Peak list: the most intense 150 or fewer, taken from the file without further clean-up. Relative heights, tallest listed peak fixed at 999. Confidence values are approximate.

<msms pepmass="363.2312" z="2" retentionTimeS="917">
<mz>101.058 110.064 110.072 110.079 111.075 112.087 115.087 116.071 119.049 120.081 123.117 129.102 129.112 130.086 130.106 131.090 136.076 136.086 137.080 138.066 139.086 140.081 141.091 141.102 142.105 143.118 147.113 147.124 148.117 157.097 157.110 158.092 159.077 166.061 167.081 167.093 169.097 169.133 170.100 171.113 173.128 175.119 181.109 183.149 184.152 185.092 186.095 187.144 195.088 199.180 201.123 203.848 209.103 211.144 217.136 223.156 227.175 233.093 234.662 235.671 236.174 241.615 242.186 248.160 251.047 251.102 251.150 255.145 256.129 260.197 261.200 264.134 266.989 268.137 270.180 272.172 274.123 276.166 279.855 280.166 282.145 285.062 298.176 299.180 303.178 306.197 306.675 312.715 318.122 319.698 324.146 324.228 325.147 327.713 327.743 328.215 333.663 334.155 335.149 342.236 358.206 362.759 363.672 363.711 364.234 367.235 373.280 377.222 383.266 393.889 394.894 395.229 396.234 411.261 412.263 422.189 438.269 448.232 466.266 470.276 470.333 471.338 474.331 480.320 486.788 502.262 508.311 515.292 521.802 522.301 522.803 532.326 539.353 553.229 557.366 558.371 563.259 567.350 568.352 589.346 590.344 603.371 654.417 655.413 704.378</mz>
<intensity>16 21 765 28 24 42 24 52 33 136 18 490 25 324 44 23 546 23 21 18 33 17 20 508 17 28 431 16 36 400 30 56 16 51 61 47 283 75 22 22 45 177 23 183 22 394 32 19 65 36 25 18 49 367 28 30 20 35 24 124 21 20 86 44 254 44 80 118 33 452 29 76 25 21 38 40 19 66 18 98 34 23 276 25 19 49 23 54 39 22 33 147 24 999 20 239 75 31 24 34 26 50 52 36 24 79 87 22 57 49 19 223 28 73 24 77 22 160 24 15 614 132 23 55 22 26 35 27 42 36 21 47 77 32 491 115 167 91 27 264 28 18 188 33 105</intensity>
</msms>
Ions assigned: 147.11: y1 +K, 260.20: y2 +I, 373.28: y3 +I, 470.33: y4 +P, 235.67: y4++, 557.37: y5 +S, 654.42: y6 +P, 327.71: y6++, 169.10: b2 +AP, 256.13: b3 +S, 466.27: b5 +PI, 129.10: y1-H2O, 130.09: y1-NH3, 242.19: y2-H2O, 539.35: y5-H2O, 270.18: y5-H2O++, 141.10: a2, 438.27: a5, 264.13: int. PSP-H2O, 280.17: int. SPI-H2O, 282.15: int. PSP, 298.18: int. SPI, 324.23: int. PII, 395.23: int. PSPI, 411.26: int. SPII, 508.31: int. PSPII, 130.11: y1-H2O M+1, 131.09: y1-NH3 M+1, 142.11: a2 M+1, 148.12: y1 M+1, 170.10: b2 M+1, 236.17: y4++ M+1, 261.20: y2 M+1, 299.18: int. SPI M+1, 328.22: y6++ M+1, 396.23: int. PSPI M+1, 412.26: int. SPII M+1, 471.34: y4 M+1, 558.37: y5 M+1
Candidates, best first:
  APSPIIK, firm, 99%
Formula: C34H60N8O9 | Calculated mass: 724.4483 Da | Share of listed intensity explained: 49% | Cleavages seen: 6 of 6 | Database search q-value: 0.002 | Measured neutral mass: 724.448 Da | Peptide ends: one end was not made by the enzyme | Residues whose order the peaks leave open: none

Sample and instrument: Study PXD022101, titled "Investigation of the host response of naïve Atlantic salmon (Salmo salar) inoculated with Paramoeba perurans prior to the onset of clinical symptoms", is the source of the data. The sample analysed here came from Salmo salar. The sample: material: blood serum. Cleaved with trypsin. Mass spectrometer: Q Exactive. Fragmentation method: HCD.